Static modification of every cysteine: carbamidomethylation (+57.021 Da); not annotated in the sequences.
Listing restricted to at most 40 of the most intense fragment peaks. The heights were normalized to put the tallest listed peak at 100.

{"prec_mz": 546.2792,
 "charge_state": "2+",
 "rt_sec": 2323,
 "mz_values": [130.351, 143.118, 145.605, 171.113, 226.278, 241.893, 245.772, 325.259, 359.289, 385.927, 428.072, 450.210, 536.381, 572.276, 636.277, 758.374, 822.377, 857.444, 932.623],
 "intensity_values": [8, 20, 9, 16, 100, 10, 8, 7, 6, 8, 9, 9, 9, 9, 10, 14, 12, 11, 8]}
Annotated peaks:
143.118  a2
171.113  b2
758.374  y8-64
822.377  y8
857.444  y9-64
636.277  y6
450.210  y4
572.276  y6-64
Peptide call: AVVSVADAM[Oxidation]GR
Confidence: 90%
PTMs: oxidation on M9 | Calculated mass: 1090.5441 Da | Precursor error: -0.2 ppm | Explained intensity: 36% | Bonds covered: 4 of 10 | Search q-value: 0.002 | Precursor neutral mass: 1090.544 Da | Order not fixed by the main ion series: A1-V2, S4-V5, A6-D7, A8-R11

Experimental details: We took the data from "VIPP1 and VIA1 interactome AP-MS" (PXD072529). The study's record names Synechocystis sp. PCC 6803 and Chlamydomonas reinhardtii. Sample conditions: extract: co-immunoprecipitation eluate, in-gel trypsin digest. The peptides come from proteins digested with trypsin. Tandem mass spectra were obtained by HCD.